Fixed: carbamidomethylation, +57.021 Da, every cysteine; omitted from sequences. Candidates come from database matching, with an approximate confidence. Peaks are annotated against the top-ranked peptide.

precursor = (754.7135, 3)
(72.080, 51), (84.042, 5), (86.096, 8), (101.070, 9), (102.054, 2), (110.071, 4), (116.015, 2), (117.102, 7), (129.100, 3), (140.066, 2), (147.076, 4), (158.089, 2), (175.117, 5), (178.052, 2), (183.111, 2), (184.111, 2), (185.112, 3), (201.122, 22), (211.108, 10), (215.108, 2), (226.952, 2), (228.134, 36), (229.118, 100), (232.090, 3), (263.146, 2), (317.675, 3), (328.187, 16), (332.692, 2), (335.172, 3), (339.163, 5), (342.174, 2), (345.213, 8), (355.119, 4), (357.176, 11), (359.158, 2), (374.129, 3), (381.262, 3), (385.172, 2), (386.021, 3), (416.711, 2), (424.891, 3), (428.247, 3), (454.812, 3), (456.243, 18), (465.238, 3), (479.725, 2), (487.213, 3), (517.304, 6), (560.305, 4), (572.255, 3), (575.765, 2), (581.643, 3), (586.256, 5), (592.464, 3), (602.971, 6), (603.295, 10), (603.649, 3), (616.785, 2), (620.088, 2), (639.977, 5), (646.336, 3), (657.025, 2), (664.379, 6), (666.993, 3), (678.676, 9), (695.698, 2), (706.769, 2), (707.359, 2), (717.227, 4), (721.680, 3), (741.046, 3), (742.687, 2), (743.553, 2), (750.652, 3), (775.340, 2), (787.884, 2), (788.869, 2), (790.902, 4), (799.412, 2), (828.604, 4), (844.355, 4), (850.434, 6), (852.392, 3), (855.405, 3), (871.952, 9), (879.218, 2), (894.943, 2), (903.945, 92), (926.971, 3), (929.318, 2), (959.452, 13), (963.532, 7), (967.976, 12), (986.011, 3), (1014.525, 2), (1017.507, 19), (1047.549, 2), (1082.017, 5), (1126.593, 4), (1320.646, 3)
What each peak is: 72.080: Imm-V, 86.096: Imm-L/I, 101.070: Imm-Q, 102.054: Imm-E, 110.071: Imm-H, 175.117: y1+, 201.122: a2+, 211.108: b2-H2O+, 228.134: int. VQ, 229.118: b2+, 328.187: b3+, 332.692: y5++, 339.163: int. EVQ-H2O, 357.176: int. EVQ, 428.247: a4+, 456.243: b4+, 517.304: y4+, 664.379: y5+, 678.676: y17+++, 790.902: y13++, 850.434: y7+, 855.405: y14++, 894.943: y15-H2O++, 903.945: y15++, 959.452: y16-NH3++, 963.532: y8+, 967.976: y16++, 1017.507: y17++, 1082.017: y18++, 1126.593: y9+, 1320.646: y11+
Best hit: VEVQPEM(+15.99)IGHYLGEFQLTR [almost certain]
Modified residues: oxidation on M7; Chemical formula: C101H156N26O31S; Precursor error: +1.6 ppm; Intensity explained: 70%; Protein match: Small ribosomal subunit protein uS19 (rps19, I3R7Q5); Species: Haloferax mediterranei; Observed mass: 2261.119 Da; Order not fixed by the main ion series: M7-I8, G9-H10, G13-E14, Q16-T18

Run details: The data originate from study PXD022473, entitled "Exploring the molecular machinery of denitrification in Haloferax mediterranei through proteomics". This one is from Haloferax mediterranei ATCC 33500. The digestion used trypsin. Precursor fragmentation: CID.